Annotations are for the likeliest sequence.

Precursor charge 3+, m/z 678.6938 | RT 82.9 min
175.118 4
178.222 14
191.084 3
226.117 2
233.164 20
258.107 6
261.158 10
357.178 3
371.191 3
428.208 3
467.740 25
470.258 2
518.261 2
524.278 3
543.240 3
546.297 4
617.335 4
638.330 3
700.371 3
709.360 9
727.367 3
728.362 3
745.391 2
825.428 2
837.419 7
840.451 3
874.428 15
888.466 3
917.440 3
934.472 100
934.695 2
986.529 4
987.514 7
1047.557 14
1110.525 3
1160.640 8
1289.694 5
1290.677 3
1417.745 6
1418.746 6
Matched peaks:
- y1, 175.118
- internal PQ, 226.117
- a2, 233.164
- internal QE, 258.107
- b2, 261.158
- internal VQE, 357.178
- internal QEL, 371.191
- y6++, 467.740
- internal VQEL, 470.258
- b5, 518.261
- y7++, 524.278
- y3, 546.297
- b6, 617.335
- y10-H2O++, 700.371
- y4, 709.360
- b7-H2O, 727.367
- b7-NH3, 728.362
- b7, 745.391
- y5, 837.419
- b8, 874.428
- y6-NH3, 917.440
- y6, 934.472
- b9, 987.514
- y7, 1047.557
- y8, 1160.640
- y9, 1289.694
- y10, 1417.745
- y10 M+1, 1418.746
Interpretation: LFADAVQELLPQYK[GG]ER - very strong
Formula: C92H144N24O28 | Backbone bonds with an ion: 11 of 15 | From protein: DNA replication licensing factor MCM7 (MCM7, P33993) | Taxon: Homo sapiens | Observed mass: 2033.060 Da | Residues the ladder does not order: L1-F2, A3-A5, K14-E15

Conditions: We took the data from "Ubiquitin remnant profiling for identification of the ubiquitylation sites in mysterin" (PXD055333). Species: Homo sapiens. Sample conditions: strain: HEK293T; material: cells; genotype: mysterin RING finger mutant (H4014N) overexpression; extract: K-ε-GG ubiquitin remnant peptide enrichment. The peptides result from digestion with trypsin. Data were collected with HCD fragmentation on Orbitrap Fusion Lumos.